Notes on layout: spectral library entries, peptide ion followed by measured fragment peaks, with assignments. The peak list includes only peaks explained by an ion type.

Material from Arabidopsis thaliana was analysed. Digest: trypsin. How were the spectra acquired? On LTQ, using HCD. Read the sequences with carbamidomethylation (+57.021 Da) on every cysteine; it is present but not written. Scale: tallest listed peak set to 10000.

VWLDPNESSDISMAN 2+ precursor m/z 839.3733
mz:1325.59 int:1453 = b12-H2O
mz:1143.49 int:1959 = b10
mz:854.41 int:1373 = b7
mz:830.36 int:774 = parent-H2O^2
mz:630.24 int:3149 = internal PNESSD
mz:514.27 int:2026 = b4
mz:440.21 int:881 = internal LDPN
mz:422.17 int:1074 = y4
mz:415.20 int:1107 = internal WLD
mz:399.24 int:1087 = b3
mz:341.14 int:2299 = internal PNE
mz:335.14 int:1147 = y3
mz:286.16 int:8333 = b2
mz:258.16 int:2537 = a2
mz:219.08 int:2949 = internal SM
mz:212.10 int:1143 = internal PN
mz:204.10 int:9374 = y2
mz:203.08 int:1113 = internal MA
mz:201.12 int:1065 = internal IS
mz:191.08 int:1350 = internal SM-CO
mz:187.07 int:3972 = y2-NH3
mz:186.09 int:774 = y2-H2O
mz:175.09 int:769 = internal MA-CO
mz:159.09 int:1362 = Imm-W
mz:133.06 int:10000 = y1
mz:104.05 int:6513 = Imm-M
How sure: 99%